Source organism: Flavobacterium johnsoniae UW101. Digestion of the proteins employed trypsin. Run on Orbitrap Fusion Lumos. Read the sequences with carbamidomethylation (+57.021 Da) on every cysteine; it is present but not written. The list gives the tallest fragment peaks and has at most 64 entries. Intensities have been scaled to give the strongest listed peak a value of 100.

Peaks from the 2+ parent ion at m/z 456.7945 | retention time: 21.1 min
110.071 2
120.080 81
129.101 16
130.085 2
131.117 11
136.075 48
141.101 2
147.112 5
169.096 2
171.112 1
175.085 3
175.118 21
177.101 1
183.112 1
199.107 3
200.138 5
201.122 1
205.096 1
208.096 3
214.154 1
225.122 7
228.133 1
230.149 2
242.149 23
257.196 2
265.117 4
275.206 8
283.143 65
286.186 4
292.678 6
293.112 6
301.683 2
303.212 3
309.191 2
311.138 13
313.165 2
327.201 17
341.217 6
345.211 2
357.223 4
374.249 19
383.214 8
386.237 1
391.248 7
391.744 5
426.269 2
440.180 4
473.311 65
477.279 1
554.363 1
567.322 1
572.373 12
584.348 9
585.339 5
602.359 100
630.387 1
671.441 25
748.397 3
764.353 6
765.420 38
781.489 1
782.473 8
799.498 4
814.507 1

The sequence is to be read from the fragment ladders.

Precursor m/z = 456.7945, charge = 2+, neutral mass = 911.574 Da.

Stepping through the y ions from the C-terminus, beginning from water plus a proton (19.018):
y1 147.112: +128.094 = K
y2 275.206: +128.094 = K
y? 572.373: +297.167 = an unresolved gap
y? 671.441: +99.068 = V
y? 799.498: +128.057 = Q
MH+ minus the last y ion: 113.08 = L/I

b ladder, read from the N-terminal end, beginning with a proton (1.007):
b2 242.149: +241.142 = tentatively L/I + Q, order unknown
b3 341.217: +99.068 = V

These singly charged ions give only part of the sequence: LQV<297.167>KK. I and L are not distinguished.

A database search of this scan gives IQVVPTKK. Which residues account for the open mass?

297.167 = VPT (calculated 297.169)
Total: 911.580 Da calculated, 911.574 Da from the precursor.

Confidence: near certain, 99%
Marked peaks:
147.112	y1+
275.206	y2+
572.373	y5+
671.441	y6+
799.498	y7+
242.149	b2+
341.217	b3+
129.101	y1-H2O+
130.085	y1-NH3+
257.196	y2-H2O+
554.363	y5-H2O+
781.489	y7-H2O+
782.473	y7-NH3+
391.248	y7-H2O++
391.744	y7-NH3++
225.122	b2-NH3+
214.154	a2+
327.201	internal-QVV
426.269	internal-VPTK